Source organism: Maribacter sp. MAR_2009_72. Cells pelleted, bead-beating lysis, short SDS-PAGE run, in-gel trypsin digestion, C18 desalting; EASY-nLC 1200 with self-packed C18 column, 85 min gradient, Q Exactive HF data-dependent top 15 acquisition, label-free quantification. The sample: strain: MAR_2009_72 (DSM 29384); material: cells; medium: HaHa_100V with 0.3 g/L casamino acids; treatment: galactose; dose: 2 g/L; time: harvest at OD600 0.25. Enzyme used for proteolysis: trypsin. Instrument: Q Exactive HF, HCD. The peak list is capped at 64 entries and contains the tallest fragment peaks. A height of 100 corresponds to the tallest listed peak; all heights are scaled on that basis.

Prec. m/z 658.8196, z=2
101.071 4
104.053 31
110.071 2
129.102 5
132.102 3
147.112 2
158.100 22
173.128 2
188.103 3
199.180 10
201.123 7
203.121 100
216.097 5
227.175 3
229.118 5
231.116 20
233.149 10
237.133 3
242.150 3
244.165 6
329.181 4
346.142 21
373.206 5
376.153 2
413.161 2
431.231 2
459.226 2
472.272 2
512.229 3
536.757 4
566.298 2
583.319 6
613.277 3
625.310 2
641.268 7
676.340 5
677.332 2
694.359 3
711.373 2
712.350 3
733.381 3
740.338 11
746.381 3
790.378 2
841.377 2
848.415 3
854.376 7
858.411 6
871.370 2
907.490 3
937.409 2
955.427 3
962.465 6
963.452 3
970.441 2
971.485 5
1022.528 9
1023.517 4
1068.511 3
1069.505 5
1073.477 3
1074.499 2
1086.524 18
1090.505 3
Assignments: 101.071 Imm-Q, 104.053 Imm-M, 110.071 Imm-H, 132.102 y1, 188.103 int NT-28, 201.123 int DL-28, 203.121 a2, 216.097 int NT, 229.118 int DL, 231.116 b2, 233.149 y2, 237.133 int HV, 329.181 y3-18, 346.142 b3, 376.153 int DLM(+15.99), 413.161 int M(+15.99)QH, 431.231 a4, 459.226 b4, 512.229 int M(+15.99)QHV, 566.298 y5-17, 583.319 y5, 694.359 y6-17, 711.373 y6, 841.377 y7-17, 858.411 y7, 871.370 b7, 970.441 b8, 971.485 y8, 1022.528 y9-64, 1068.511 y9-18, 1069.505 y9-17, 1086.524 y9
Best match: MVDLM(+15.99)QHVNTL
Conf.: 0.99
Modifications: oxidation on M5; Precursor mass error: -1.4 ppm; Cleavages seen: 9 of 10; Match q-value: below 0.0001; Measured neutral mass: 1315.625 Da; Stretches of unproven order: M1-V2